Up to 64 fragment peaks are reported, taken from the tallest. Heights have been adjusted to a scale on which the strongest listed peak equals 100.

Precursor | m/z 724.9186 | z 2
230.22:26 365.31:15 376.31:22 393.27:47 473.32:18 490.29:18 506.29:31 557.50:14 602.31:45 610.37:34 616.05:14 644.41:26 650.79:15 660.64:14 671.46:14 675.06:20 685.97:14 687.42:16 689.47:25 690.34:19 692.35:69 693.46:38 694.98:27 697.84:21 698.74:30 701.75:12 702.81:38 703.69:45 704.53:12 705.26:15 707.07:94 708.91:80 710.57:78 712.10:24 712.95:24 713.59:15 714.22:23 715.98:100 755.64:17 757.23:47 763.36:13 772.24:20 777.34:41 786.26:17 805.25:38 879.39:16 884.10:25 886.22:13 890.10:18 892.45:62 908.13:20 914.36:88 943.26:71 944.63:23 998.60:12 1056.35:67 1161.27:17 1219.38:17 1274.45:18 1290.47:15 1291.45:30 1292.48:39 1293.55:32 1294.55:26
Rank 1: (tmt)-YIGEISPTALR
Estimated confidence: 0.99
Alternative assignments: nothing close
Elemental formula: C63[13C]4H110N15[15N]O19; Calculated monoisotopic mass: 1447.8238 Da; Precursor mass error: -0.8 ppm; Matched intensity: 32%; Measured neutral mass: 1447.823 Da
Annotation: 365.31 [a(1)+]; 393.27 [b(1)+]; 506.29 [b(2)+]; 644.41 [y(6)+]; 692.35 [b(4)+]; 693.46 [b(4)+ iso1]; 715.98 [p-H2O++]; 757.23 [y(7)+]; 805.25 [b(5)+]; 886.22 [y(8)+]; 892.45 [b(6)+]; 943.26 [y(9)+]; 1056.35 [y(10)+]; 1274.45 [b(10)+]

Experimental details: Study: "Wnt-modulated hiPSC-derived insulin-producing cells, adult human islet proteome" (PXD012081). The sample was taken from Homo sapiens. The sample: run type: fraction series; material: hiPSC-derived pancreatic endocrine cells and adult pancreatic islets (mixed in TMT pool); extract: basic pH reversed-phase peptide fraction. The sample was digested using trypsin. Mass spectrometer: Orbitrap Fusion. Fragmentation method: CID. Low-resolution MS/MS; allow 0.5 m/z on fragment masses.